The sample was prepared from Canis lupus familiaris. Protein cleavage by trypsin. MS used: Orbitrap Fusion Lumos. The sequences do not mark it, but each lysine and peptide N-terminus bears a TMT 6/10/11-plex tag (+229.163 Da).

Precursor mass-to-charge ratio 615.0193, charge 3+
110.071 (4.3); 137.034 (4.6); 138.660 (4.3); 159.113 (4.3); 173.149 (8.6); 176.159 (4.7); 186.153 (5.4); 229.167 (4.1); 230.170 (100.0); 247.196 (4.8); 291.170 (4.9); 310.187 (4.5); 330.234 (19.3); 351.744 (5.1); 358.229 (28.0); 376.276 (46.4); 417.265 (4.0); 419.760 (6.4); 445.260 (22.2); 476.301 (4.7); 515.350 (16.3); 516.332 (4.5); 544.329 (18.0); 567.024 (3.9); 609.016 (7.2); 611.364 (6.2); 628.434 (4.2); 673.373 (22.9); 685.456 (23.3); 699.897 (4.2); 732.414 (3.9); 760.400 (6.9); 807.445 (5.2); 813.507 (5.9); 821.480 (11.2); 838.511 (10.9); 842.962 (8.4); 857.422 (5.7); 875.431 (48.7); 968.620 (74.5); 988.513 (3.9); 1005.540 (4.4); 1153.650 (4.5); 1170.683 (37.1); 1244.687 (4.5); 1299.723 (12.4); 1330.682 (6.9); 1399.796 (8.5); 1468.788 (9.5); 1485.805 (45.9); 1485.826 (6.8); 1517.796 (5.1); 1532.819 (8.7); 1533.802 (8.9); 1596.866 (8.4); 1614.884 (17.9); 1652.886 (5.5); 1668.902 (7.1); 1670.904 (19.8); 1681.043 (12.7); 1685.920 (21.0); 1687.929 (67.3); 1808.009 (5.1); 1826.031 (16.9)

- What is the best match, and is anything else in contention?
  QSVESDIH(ox)GLRK
How sure: 90%
Alternative assignments: none found

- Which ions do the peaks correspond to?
  - y1, 376.276
- y4²⁺, 351.744
- y6, 968.620
- y8, 1170.683
- y9, 1299.723
- y10²⁺, 699.897
- y11, 1485.826
- b1, 358.229
- b2, 445.260
- b3, 544.329
- b4, 673.373
- b5, 760.400
- b6, 875.431
- b7, 988.513
- y2-NH3, 515.350
- y3-NH3, 628.434
- y4-NH3, 685.456
- y5-NH3, 838.511
- y5-NH3²⁺, 419.760
- y6-NH3²⁺, 476.301
- y8-NH3, 1153.650
- y11-NH3, 1468.788
- b6-H2O, 857.422
- a1, 330.234
- a2, 417.265
- a3, 516.332
- a5, 732.414
- parent-H2O³⁺, 609.016
- Imm-H, 110.071
- tag ion, 230.170

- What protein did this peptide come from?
  IF rod domain-containing protein (A0A8C0TP15), residues 177 to 188 (shared; other genes: 1).

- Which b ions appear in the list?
  b1, b2, b3, b4, b5, b6 and b7.

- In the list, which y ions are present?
  y1, y4, y6, y8, y9, y10 and y11.